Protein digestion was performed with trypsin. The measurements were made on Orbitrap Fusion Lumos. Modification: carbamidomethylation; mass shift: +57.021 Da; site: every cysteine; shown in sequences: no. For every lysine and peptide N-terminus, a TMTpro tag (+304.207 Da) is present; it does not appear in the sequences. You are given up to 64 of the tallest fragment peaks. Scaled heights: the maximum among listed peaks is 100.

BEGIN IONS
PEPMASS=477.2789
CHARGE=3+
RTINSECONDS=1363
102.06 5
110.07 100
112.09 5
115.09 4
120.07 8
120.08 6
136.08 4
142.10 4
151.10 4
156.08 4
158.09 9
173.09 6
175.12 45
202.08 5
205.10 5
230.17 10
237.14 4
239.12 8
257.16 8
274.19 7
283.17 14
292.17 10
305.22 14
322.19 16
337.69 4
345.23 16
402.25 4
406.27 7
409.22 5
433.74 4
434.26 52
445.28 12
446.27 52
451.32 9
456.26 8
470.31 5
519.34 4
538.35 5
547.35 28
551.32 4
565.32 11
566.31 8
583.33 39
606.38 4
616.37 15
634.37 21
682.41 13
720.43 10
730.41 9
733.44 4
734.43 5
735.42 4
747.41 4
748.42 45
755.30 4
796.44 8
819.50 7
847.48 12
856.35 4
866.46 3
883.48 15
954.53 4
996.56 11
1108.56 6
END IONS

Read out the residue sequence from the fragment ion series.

With m/z 477.2789 and charge 3+, the precursor has a neutral mass of 1428.815 Da.

In the y series, reading runs from the C-terminus and begins at water plus a proton (19.018):
y1 175.12: +156.10 = R
y2 274.19: +99.07 = V
y3 345.23: +71.04 = A
y4 446.27: +101.04 = T
y5 583.33: +137.06 = H
y6 682.41: +99.08 = V
y7 796.44: +114.03 = N
y8 883.48: +87.04 = S
y9 996.56: +113.08 = L/I
MH+ exceeds the last y ion by 433.26, corresponding to E with the terminal +304.21

Reading the b ions from the N-terminus, with a proton (1.007) as the start:
b1 434.26: +433.25 = E with the terminal +304.21
b2 547.35: +113.09 = L/I
b3 634.37: +87.02 = S
b4 748.42: +114.05 = N
b5 847.48: +99.06 = V

We match the spectrum to ELSNVHTAVR, calculated mass 1428.801 Da. Caveat: nothing in these steps tells L from I.

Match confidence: probable, 90%
Interpreted peaks:
175.12  y1
274.19  y2
345.23  y3
446.27  y4
583.33  y5
292.17  y5 2+
682.41  y6
796.44  y7
883.48  y8
996.56  y9
434.26  b1
547.35  b2
634.37  b3
748.42  b4
847.48  b5
158.09  y1-NH3
257.16  y2-NH3
565.32  y5-H2O
566.31  y5-NH3
283.17  y5-H2O 2+
866.46  y8-NH3
616.37  b3-H2O
730.41  b4-H2O
406.27  a1
519.34  a2
606.38  a3
819.50  a5
173.09  int(TA)
202.08  int(SN)
237.14  int(VH)
239.12  int(HT)
409.22  int(VHTA)
102.06  Imm-E
110.07  Imm-H
112.09  Imm-R-NH3
305.22  intact tag